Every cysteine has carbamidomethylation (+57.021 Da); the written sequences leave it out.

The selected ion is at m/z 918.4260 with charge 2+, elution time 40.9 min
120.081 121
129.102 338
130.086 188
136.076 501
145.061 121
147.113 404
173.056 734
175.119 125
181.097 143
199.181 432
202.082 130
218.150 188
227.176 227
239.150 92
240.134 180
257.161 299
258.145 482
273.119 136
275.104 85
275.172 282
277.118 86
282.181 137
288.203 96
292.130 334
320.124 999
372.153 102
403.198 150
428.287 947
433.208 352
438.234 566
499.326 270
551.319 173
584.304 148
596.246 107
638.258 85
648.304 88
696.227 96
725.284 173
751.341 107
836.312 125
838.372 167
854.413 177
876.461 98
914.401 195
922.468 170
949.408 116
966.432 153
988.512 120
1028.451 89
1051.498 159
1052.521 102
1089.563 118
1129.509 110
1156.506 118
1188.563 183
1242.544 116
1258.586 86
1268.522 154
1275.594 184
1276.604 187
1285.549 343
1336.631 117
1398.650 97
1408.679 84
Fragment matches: y1 +K 147.113, y2 +Q 275.172, y3 +Y 438.234, y4 +I 551.319, y7 +NQE 922.468, y8 +E 1051.498, y9 +H 1188.563, y10 +S 1275.594, b1 +(carb)-E 173.056, b2 +F 320.124, b3 +L 433.208, b5 +QS 648.304, b7 +HE 914.401, b8 +N 1028.451, b9 +Q 1156.506, b10 +E 1285.549, b11 +I 1398.650, y1-H2O 129.102, y1-NH3 130.086, y2-H2O 257.161, y2-NH3 258.145, y10-NH3 1258.586, b10-NH3 1268.522, a1 145.061, a2 292.130, int. ENQ 372.153, imm(F) 120.081, imm(Y) 136.076, y10 13C 1276.604
First choice: (carb)-EFLQSHENQEIYQK
Estimated confidence: 90%
Other contenders: -
PTMs: carbamylation on the N-terminus; Formula: C80H118N22O28; Error: -6.1 ppm

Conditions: The sample under study is from Homo sapiens. Method used for fragmentation: HCD.